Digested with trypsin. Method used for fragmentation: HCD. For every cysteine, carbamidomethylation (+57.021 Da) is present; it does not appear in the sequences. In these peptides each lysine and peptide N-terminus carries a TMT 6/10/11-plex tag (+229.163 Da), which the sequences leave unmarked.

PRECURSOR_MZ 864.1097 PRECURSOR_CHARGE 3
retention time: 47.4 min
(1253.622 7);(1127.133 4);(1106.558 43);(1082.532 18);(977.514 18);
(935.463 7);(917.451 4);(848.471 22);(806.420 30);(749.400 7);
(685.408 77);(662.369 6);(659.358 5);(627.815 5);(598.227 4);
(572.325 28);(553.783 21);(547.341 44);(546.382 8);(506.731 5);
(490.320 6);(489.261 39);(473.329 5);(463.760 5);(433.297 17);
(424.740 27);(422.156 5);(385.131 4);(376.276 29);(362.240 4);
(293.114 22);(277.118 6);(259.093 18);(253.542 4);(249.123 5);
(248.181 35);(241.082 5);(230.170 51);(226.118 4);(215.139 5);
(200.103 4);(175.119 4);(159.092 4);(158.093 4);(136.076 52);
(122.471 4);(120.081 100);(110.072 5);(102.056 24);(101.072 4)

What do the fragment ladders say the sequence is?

Precursor m/z = 864.1097, charge = 3+, neutral mass = 2589.307 Da.

y ions, from the C-terminus, starting at water plus a proton (19.018):
y1 376.276: +357.258 = K(+229.16)
y2 490.320: +114.044 = N
y3 547.341: +57.021 = G
y4 662.369: +115.028 = D
y5 749.400: +87.031 = S
y6 806.420: +57.020 = G
y7 935.463: +129.043 = E
y8 1082.532: +147.069 = F
Delta (MH+ - last y): 1507.78 = an unresolved gap

The b ions, taken from the N-terminus, build up from a proton (1.007):
b ion 572.325: +571.318 = an unresolved gap
b ion 685.408: +113.083 = L/I
b ion 848.471: +163.063 = Y
b ion 977.514: +129.043 = E
b ion 1106.558: +129.044 = E
b ion 1253.622: +147.064 = F

Joining the ladders at b 1253.622 and y 1082.532: 255.17 = possibly R + V (order not shown)

Putting the steps together: <gap 571.318>LYEEF<gap 255.17>FEGSDGNK. This is not a full sequence. L = Leu or Ile.

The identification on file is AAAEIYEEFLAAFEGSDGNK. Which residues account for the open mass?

- [TMT6plex]-AAAE: calculated 571.317, observed 571.318
- LAA: calculated 255.158, observed 255.17
The peptide's calculated mass is 2589.300 Da.

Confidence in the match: 0.99
Ion assignments: 120.08 is immonium F, 685.41 is b5, 136.08 is immonium Y, 230.17 is whole tag, 547.34 is y3, 1106.56 is b8, 806.42 is y6, 376.28 is y1, 572.33 is b4, 102.06 is immonium E, 293.11 is internal YE, 848.47 is b6, 1082.53 is y8, 977.51 is b7, 259.09 is internal EE, 935.46 is y7, 749.40 is y5, 1253.62 is b9, 662.37 is y4, 277.12 is internal EF, 490.32 is y2, 422.16 is internal YEE, 249.12 is internal EF-CO, 241.08 is internal EE-H2O, 917.45 is y7-H2O